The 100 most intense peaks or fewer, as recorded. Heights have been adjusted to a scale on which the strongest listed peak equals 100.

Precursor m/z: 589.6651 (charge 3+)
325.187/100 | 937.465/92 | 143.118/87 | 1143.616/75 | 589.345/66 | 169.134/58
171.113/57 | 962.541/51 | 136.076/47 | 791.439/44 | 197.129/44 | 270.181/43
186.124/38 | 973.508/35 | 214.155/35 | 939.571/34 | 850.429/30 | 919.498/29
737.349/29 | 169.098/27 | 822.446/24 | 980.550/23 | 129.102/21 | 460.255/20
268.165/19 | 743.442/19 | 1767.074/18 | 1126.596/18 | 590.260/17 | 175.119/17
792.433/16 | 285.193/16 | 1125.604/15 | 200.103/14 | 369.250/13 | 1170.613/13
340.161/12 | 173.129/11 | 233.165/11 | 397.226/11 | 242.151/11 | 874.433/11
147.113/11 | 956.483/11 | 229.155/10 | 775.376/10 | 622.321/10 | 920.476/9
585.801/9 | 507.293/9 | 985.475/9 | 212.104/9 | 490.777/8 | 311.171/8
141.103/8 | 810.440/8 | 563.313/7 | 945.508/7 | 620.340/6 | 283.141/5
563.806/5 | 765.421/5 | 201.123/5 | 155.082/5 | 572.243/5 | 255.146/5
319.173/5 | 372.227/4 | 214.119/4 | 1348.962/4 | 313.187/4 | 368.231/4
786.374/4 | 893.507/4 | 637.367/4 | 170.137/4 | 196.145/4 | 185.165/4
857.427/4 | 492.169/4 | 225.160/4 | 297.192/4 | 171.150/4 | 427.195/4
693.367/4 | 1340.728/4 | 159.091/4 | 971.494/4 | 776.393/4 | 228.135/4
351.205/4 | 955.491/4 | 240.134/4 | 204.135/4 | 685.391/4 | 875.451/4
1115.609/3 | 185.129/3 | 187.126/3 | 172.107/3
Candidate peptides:
  AVVVK[+57.0215]PNQSYPVQALP [35%]
Interpreted peaks:
  325.187 int PVQ
  143.118 a2
  1143.616 b10
  171.113 b2
  962.541 b9-H2O
  136.076 imm Y
  270.181 b3
  980.550 b9
  1126.596 b10-NH3
  590.260 int PNQSY
  1125.604 b10-H2O
  369.250 b4
  340.161 int PNQ
  229.155 y2
  490.777 b9(2+)
  563.313 b10-H2O(2+)
  313.187 int QAL
  427.195 int PNQS

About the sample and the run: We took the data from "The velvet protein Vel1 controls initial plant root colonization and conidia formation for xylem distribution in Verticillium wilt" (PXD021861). The sample under study is from Verticillium dahliae JR2. Conditions of this sample: strain: JR2; material: mycelium; medium: potato dextrose medium; time: 72 h growth; extract: GFP-Trap affinity pull-down. Protease for the digest: trypsin. The data come from Q Exactive HF. These are deconvoluted peaks, so an ion of higher charge, the precursor included, can appear at its 1+ m/z.